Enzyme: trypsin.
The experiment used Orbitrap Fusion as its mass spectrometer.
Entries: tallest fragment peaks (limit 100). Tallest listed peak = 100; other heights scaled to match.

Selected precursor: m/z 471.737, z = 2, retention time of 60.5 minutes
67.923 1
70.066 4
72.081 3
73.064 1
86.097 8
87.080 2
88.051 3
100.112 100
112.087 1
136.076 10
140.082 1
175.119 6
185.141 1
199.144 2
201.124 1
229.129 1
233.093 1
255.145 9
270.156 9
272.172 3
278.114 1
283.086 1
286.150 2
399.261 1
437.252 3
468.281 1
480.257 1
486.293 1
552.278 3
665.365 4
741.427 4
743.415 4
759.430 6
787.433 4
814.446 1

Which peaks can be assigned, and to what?
y1 (175.119); y3 (437.252); y4 (552.278); y5 (665.365); b2 (278.114); Imm-V (72.081); Imm-L/I (86.097); Imm-R-NH3 (112.087); Imm-Y (136.076)

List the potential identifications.
YNIDYVR (prob. 0.95)

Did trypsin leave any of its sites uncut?
Missed cleavages: none.

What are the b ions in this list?
b2.